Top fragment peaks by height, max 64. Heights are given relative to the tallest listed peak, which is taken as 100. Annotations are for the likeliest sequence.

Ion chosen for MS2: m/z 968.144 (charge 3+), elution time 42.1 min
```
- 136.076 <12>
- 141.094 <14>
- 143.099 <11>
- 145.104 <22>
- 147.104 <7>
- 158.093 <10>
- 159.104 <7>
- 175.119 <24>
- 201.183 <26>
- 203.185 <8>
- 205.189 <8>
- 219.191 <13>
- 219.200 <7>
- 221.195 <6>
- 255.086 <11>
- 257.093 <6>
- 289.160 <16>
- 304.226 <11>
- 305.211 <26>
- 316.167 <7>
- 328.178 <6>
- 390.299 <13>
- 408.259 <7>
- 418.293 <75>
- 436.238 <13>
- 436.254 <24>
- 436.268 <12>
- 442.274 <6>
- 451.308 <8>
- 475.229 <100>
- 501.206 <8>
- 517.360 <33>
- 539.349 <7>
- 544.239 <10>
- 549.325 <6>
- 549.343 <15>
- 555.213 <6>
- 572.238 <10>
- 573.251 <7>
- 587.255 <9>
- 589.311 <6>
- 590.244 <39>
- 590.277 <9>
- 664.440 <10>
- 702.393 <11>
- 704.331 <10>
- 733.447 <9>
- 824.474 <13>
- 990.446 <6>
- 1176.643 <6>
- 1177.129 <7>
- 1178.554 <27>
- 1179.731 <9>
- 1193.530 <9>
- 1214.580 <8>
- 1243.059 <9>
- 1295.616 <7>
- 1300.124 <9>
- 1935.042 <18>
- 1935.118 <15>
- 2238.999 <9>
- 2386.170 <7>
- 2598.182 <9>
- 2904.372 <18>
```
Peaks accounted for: 175.119: y1 | 289.160: y3 | 475.229: y5 | 590.244: y6 | 1178.554: y11 | 990.446: y19²⁺ | 2238.999: y21 | 1193.530: y22²⁺ | 1243.059: y23²⁺ | 418.293: b1 | 517.360: b2 | 664.440: b3 | 824.474: b4 | 1214.580: b19²⁺ | 158.093: y1-NH3 | 572.238: y6-H2O | 390.299: a1 | 305.211: whole tag
Sequence: [iTRAQ8plex]-LVFC[Carbamidomethyl]VAGSPTC[Carbamidomethyl]LDIGRFDN[Deamidated]GEGGR, probability 90%
Modified residues: an iTRAQ 8-plex tag on the N-terminus, carbamidomethylation on C4, carbamidomethylation on C11 and deamidation on N19; Formula: C117[13C]7H196N35[15N]O40S2; Monoisotopic mass: 2901.4056 Da; Source protein: Uncharacterized protein (Ahy_B05g074262, A0A444YYD4); Protein positions: 153-176; Protein's organism: Arachis hypogaea

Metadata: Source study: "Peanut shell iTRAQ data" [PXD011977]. The biological material was derived from Arachis hypogaea. Sample conditions: run type: fraction series; material: shell; extract: high-pH reversed-phase peptide fraction; itraq channels: mixed treatment conditions. The proteins were cleaved with trypsin. What were the spectra measured on? TripleTOF 5600.